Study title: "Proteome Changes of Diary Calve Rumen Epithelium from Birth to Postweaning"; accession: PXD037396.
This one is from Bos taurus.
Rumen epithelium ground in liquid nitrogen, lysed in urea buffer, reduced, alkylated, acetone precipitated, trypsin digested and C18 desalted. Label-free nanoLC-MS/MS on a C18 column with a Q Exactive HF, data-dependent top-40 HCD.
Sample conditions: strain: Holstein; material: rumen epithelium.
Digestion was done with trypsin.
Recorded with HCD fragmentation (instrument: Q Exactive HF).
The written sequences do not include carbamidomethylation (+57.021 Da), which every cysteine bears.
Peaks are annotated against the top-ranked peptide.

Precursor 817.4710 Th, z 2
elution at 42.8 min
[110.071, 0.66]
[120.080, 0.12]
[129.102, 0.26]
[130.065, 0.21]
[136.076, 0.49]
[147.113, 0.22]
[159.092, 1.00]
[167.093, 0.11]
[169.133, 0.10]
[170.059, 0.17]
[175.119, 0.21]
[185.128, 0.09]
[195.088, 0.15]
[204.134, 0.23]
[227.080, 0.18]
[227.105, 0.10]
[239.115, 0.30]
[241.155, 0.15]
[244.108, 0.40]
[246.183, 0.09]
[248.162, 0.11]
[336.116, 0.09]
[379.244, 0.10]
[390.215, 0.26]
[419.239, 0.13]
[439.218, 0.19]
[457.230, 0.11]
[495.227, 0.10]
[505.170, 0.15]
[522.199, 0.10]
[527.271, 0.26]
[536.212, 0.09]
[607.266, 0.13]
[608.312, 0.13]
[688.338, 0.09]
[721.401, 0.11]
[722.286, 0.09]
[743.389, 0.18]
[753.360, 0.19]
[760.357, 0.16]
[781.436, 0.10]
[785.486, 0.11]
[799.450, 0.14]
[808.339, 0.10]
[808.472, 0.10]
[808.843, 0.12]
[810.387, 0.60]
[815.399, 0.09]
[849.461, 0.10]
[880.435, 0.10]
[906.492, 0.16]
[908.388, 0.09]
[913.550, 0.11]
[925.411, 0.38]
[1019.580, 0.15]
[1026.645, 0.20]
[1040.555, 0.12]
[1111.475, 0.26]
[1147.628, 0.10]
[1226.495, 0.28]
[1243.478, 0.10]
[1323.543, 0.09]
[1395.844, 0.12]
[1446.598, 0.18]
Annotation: 147.113 is y1, 246.183 is y2, 785.486 is y7, 913.550 is y8, 1026.645 is y9, 1395.844 is y12, 239.115 is b2, 495.227 is b4, 608.312 is b5, 721.401 is b6, 849.461 is b7, 906.492 is b8, 1019.580 is b9, 1147.628 is b10, 129.102 is y1-H2O, 808.472 is parent-H2O++, 110.071 is imm H
Peptide matches:
#1 HTQQIIQGIQQLVK, probability 0.99
Formula: C72H124N22O21 | Share of listed intensity explained: 25% | Bonds covered: 10 of 13 | Protein: Polyribonucleotide nucleotidyltransferase 1, mitochondrial (PNPT1, A0AAA9T7E7) | Neutral mass: 1632.927 Da